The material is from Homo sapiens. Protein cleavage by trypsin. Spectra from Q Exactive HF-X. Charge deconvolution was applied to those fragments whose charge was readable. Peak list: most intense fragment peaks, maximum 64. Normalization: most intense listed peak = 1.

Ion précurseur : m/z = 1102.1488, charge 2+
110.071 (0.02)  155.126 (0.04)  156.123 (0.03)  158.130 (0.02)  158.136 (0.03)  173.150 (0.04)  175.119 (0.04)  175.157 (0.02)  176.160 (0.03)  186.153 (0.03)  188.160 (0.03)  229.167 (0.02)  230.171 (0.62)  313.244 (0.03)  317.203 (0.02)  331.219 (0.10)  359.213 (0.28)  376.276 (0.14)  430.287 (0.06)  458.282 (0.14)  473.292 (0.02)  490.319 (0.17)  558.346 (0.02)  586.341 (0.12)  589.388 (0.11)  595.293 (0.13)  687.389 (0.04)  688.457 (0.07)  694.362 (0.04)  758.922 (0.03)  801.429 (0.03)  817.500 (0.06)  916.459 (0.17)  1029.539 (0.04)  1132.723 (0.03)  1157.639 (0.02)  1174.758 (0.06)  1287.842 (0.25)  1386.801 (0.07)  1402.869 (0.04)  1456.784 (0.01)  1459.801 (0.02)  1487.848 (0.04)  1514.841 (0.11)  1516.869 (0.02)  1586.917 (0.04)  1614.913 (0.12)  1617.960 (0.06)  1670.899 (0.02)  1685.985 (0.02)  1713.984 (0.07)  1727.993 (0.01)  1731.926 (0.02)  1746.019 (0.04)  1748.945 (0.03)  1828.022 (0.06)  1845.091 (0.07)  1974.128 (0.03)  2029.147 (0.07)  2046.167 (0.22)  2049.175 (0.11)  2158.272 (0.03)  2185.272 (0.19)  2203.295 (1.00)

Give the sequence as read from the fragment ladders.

The precursor appears at m/z 1102.1488 with charge 2+; its neutral mass is 2202.283 Da.

From the C-terminus, the y series, with water plus one proton (19.018) as its origin:
y1 376.276: +357.258 = K(+229.16)
y2 490.319: +114.043 = N
y3 589.388: +99.069 = V
y4 688.457: +99.069 = V
y5 817.500: +129.043 = E
y6 1174.758: +357.258 = K(+229.16)
y7 1287.842: +113.084 = L/I
y8 1402.869: +115.027 = D
y10 1617.960: +215.091 = perhaps N + T, or Q + S (order unknown)
y11 1746.019: +128.059 = Q
y12 1845.091: +99.072 = V
How far from the last y ion to MH+? 358.20 = E with the terminal +229.16

Beginning at a proton (1.007), read the b ions from the N-terminus:
b1 359.213: +358.206 = E with the terminal +229.16
b2 458.282: +99.069 = V
b3 586.341: +128.059 = Q
b4 687.389: +101.048 = T
b5 801.429: +114.040 = N
b6 916.459: +115.030 = D
b7 1029.539: +113.080 = L/I
b8 1386.801: +357.262 = K(+229.16)
b10 1614.913: +228.112 = perhaps D + L/I, or E + V, or M + P (order unknown)
b11 1713.984: +99.071 = V
b12 1828.022: +114.038 = N
MH+ less water exceeds the last b ion by 357.26, corresponding to K(+229.16)

It matches [TMT6plex]-EVQTNDLK[TMT6plex]EVVNK[TMT6plex], which is 2202.283 Da by calculation. The steps do not tell L from I, so the letters chosen there are not shown by the ladders.

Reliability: 99%
Marked peaks: 230.171 = whole tag; 331.219 = a1+; 359.213 = b1+; 376.276 = y1+; 430.287 = a2+; 458.282 = b2+; 473.292 = y2-NH3+; 490.319 = y2+; 558.346 = a3+; 586.341 = b3+; 589.388 = y3+; 687.389 = b4+; 688.457 = y4+; 801.429 = b5+; 817.500 = y5+; 916.459 = b6+; 1029.539 = b7+; 1174.758 = y6+; 1287.842 = y7+; 1386.801 = b8+; 1402.869 = y8+; 1586.917 = a10+; 1614.913 = b10+; 1617.960 = y10+; 1685.985 = a11+; 1713.984 = b11+; 1746.019 = y11+; 1828.022 = b12+; 1845.091 = y12+; 2203.295 = p+